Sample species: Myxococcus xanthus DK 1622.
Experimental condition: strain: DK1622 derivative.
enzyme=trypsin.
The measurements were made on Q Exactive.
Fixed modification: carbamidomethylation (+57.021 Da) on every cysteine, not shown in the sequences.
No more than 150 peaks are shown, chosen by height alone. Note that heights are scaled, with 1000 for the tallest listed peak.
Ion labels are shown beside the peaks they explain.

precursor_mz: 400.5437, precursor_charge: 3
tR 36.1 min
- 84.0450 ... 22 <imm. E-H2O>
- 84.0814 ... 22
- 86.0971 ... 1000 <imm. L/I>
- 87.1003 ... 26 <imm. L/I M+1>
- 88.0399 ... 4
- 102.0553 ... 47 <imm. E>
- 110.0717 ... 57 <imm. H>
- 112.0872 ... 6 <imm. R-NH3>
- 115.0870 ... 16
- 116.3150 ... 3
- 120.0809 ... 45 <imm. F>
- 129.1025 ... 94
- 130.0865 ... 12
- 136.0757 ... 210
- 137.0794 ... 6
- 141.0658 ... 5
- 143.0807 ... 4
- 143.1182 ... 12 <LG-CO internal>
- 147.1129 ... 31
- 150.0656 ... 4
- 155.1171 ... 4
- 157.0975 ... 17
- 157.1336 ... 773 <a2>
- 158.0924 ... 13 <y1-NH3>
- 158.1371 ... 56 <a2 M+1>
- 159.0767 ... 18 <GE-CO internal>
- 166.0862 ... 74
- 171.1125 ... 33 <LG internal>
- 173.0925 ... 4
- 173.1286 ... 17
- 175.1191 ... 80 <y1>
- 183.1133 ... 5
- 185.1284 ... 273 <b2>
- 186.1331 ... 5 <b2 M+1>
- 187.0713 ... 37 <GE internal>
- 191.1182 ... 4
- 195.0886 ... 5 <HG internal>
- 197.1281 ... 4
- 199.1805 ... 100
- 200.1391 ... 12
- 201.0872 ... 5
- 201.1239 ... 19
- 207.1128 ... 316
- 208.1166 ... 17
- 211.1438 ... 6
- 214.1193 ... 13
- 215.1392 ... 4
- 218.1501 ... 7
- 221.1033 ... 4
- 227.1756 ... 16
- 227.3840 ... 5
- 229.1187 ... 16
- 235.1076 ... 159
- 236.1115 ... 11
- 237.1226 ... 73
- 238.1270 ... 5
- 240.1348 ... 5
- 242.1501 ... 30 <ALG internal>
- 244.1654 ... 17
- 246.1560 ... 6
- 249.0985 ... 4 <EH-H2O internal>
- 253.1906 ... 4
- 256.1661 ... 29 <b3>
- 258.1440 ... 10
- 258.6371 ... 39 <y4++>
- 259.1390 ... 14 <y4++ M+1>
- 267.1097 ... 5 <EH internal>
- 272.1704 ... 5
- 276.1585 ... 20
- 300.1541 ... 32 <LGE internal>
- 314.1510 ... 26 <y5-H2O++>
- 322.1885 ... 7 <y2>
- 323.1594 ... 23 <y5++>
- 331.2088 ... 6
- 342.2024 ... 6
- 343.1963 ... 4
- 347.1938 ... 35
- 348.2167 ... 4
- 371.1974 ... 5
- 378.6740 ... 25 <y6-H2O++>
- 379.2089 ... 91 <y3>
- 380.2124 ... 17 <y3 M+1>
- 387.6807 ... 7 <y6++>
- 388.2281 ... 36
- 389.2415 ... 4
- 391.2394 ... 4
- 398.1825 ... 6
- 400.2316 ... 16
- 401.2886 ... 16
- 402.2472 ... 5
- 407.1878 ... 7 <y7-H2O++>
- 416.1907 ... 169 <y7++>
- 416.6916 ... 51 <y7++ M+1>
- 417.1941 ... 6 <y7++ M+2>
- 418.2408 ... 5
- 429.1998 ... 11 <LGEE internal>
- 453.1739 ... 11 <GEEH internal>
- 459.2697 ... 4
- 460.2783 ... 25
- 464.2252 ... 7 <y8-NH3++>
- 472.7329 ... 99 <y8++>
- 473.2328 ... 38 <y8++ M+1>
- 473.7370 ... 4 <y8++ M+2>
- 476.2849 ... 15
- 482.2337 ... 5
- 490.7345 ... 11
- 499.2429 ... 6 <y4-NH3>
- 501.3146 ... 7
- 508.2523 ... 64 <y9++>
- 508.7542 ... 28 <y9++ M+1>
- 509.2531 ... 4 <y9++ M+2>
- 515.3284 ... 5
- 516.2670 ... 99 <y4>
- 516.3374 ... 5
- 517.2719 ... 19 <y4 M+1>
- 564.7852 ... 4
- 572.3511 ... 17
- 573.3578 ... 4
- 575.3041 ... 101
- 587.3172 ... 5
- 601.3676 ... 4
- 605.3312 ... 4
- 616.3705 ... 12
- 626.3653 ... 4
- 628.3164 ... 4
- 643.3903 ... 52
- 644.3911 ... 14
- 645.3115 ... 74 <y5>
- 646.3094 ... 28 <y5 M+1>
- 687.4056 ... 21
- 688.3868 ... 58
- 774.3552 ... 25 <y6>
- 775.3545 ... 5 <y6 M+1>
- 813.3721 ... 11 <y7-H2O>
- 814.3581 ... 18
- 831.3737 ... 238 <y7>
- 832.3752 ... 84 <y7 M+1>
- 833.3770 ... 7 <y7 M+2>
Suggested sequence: ALALGEEHGFR (almost certain)
Modifications: none
Elemental formula: C53H82N16O16
Error: -0.2 ppm
Intensity explained: 67%
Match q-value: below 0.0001
Observed mass: 1198.609 Da
Further peaks fit a co-eluting peptide: LLDIAEK (2+, m/z 401.24): y1 147.1129, b2 227.1756, b3 342.2024, y3 347.1938, y4 460.2783, y5 575.3041, y6 688.3868